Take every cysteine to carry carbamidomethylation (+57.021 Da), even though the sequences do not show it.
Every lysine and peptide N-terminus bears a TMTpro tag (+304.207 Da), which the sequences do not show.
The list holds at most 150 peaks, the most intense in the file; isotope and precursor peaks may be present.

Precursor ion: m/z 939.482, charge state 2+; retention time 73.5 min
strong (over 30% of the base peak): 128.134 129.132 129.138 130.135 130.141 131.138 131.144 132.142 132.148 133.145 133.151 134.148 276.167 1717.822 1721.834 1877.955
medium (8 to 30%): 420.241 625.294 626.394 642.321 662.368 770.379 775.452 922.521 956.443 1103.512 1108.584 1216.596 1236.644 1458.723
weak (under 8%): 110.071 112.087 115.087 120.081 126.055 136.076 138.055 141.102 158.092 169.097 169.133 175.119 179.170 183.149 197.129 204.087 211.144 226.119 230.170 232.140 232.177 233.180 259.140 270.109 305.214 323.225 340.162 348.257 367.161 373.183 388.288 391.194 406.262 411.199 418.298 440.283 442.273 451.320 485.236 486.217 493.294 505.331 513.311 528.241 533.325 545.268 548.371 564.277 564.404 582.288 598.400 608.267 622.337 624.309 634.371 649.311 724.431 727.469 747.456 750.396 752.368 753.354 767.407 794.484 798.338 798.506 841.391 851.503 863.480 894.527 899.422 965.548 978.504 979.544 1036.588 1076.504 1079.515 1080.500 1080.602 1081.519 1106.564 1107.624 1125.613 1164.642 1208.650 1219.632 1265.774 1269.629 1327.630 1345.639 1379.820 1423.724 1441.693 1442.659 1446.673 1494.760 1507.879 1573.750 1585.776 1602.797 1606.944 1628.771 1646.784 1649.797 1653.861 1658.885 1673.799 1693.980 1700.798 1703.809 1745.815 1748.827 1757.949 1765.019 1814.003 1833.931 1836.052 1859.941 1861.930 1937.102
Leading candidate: DLELFGEQPPGDTR (prob. 99%)
Mods: only the fixed ones
Elemental formula: C76[13C]7H129N19[15N]2O28
Backbone bonds with an ion: 12 of 13
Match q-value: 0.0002
Source protein: STE20-related kinase adapter protein alpha (Strada, A0A8I6GKR2)
Species: Rattus norvegicus
Observed mass: 1876.949 Da
Interpreted peaks:
Imm-R-NH3: 112.09
Imm-F: 120.08
tag reporter: 128.13
tag reporter: 129.13
tag reporter: 129.14
tag reporter: 130.14
tag reporter: 130.14
tag reporter: 131.14
tag reporter: 131.14
tag reporter: 132.14
tag reporter: 132.15
tag reporter: 133.15
tag reporter: 133.15
tag reporter: 134.15
y(1)-NH3: 158.09
y(1): 175.12
int. QP: 226.12
y(2)-NH3: 259.14
int. PGD: 270.11
y(2): 276.17
cleaved tag: 305.21
int. PPGD: 367.16
y(3)-H2O: 373.18
y(3): 391.19
b(1): 420.24
a(2): 505.33
y(5)-NH3: 528.24
b(2): 533.33
y(5): 545.27
y(6)-H2O: 624.31
y(6)-NH3: 625.29
a(3): 634.37
y(6): 642.32
b(3): 662.37
a(4): 747.46
y(7)-H2O: 752.37
y(7)-NH3: 753.35
y(7): 770.38
b(4): 775.45
a(5): 894.53
y(8): 899.42
b(5): 922.52
y(9): 956.44
b(6): 979.54
y(10): 1103.51
b(7): 1108.58
a(8): 1208.65
y(11): 1216.60
b(8): 1236.64
y(12)-H2O: 1327.63
y(12): 1345.64
y(13)-NH3: 1441.69
y(13): 1458.72
b(12)-NH3: 1585.78
b(12): 1602.80
prec: 1877.96

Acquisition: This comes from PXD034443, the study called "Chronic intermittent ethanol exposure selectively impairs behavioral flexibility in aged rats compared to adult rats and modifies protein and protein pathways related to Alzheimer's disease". The sample analysed here came from Rattus norvegicus. The sample: material: hippocampus; time: aged (70 weeks old at start); tmt mix: ethanol gavage and water gavage rats; fraction: 16. Digestion: trypsin. Acquisition instrument: Q Exactive HF.